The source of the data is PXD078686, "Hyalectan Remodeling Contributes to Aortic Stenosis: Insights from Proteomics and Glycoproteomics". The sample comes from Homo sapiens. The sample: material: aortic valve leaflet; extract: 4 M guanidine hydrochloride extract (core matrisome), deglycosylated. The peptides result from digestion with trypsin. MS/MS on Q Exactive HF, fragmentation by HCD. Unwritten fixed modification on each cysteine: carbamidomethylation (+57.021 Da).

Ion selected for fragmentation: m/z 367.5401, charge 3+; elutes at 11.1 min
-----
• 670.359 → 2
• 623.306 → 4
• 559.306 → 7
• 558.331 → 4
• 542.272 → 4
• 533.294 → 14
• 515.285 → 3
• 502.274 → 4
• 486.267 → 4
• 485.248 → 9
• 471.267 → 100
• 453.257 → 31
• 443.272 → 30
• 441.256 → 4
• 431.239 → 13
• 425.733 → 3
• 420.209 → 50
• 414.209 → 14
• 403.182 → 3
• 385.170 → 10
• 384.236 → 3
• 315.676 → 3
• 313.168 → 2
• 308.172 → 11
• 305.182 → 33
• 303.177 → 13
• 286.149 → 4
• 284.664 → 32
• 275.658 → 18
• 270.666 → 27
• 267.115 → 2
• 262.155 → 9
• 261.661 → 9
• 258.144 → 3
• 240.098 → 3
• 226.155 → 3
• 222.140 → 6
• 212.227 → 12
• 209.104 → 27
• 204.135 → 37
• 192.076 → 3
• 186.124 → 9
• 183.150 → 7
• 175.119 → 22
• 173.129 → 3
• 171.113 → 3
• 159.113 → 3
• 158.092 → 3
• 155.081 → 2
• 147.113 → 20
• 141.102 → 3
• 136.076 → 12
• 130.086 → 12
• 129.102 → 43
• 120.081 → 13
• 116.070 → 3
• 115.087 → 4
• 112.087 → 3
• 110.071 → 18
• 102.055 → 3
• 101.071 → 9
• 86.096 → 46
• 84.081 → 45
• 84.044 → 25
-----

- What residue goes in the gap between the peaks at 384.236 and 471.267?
  The peaks are 87.031 apart, matching serine (S) with residue mass 87.032.

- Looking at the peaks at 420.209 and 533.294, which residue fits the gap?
  Gap 113.085: leucine or isoleucine (L/I), residue mass 113.084.

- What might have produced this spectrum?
  1. LRGGSPLN(deam)TGK (99%)

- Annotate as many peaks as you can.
  y1 147.113, y2 204.135, y3 305.182, y4 420.209, y5 533.294, y6++ 315.676, b4 384.236, b5 471.267, b6++ 284.664, y1-H2O 129.102, y1-NH3 130.086, y2-H2O 186.124, y4-NH3 403.182, y5-H2O 515.285, y5-H2O++ 258.144, b5-H2O 453.257, b6-H2O++ 275.658, a5 443.272, Imm-K-NH3 84.081, Imm-L/I 86.096, Imm-R-NH3 112.087

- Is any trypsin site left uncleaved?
  1: after R2.

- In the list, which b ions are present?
  b4, b5 and b6.

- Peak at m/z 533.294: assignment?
  Assignment for m/z 533.294: y5, i.e. the last 5 residues (LNTGK), charge 1+.

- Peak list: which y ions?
  y1, y2, y3, y4, y5 and y6.